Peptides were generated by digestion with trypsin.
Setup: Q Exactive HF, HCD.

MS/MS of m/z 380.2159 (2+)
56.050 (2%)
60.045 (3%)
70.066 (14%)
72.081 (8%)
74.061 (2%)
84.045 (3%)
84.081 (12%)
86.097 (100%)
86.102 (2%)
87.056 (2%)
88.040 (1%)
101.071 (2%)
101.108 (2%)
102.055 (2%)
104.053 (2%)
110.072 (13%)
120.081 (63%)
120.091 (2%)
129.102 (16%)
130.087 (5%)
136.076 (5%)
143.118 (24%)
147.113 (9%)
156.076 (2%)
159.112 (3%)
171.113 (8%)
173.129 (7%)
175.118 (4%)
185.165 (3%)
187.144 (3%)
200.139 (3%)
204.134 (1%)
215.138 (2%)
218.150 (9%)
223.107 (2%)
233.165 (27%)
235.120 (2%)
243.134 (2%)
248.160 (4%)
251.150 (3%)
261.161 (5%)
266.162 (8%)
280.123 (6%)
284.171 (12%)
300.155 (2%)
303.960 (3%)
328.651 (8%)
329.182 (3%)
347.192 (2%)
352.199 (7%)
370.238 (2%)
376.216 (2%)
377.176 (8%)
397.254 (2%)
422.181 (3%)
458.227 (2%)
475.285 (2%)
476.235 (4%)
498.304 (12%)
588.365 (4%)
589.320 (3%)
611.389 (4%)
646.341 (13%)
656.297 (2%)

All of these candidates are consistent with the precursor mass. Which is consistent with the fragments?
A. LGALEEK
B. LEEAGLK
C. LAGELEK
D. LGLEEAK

Choose D, LGLEEAK.

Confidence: confident, 99%
Peak identities:
imm. E-H2O	84.045
imm. K-NH3	84.081
imm. L/I	86.097
imm. K	101.108
imm. E	102.055
y1-H2O	129.102
y1-NH3	130.087
a2	143.118
y1	147.113
b2	171.113
y2-H2O	200.139
y2	218.150
internal-GLE	300.155
y3-H2O	329.182
y3	347.192
y4-H2O	458.227
y4	476.235
y5	589.320
y6	646.341